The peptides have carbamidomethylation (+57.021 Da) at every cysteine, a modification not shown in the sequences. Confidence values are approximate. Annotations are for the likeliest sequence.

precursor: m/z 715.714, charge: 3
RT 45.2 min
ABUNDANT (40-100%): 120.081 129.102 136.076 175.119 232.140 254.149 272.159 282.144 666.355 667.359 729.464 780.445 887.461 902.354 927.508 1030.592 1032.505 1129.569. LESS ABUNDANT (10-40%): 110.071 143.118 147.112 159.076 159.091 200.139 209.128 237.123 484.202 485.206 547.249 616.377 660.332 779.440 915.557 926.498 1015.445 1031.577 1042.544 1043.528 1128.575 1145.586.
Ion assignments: 175.119 (y1 +R), 232.140 (y2 +G), 547.249 (y5 +AEN[+0.9840]), 660.332 (y6 +L), 887.461 (y8 +NL), 1032.505 (b9), 1145.586 (b10 +L), 1128.575 (b10-NH3), 120.081 (immonium F)
Top candidate: ERFSPLTSNLINLLAEN[+0.9840]GR
Match confidence: 0.90
Modifications: deamidation on N17
Share of listed intensity explained: 23%
Cleavages seen: 7 of 18
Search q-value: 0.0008
Source protein: ATP synthase peripheral stalk subunit OSCP, mitochondrial (ATP5PO, A0A9L0SXV8)
Position in protein: 113-131
Taxon: Equus caballus
Neutral mass: 2144.120 Da
Order not fixed by the main ion series: E1-N9, N12-L13, A15-N17

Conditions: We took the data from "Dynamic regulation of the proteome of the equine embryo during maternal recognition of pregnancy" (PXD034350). Origin (species): Equus caballus. Recorded for this sample: material: embryo (conceptus). Proteolysis: trypsin. Fragmentation was carried out by HCD, with Q Exactive HF as the instrument.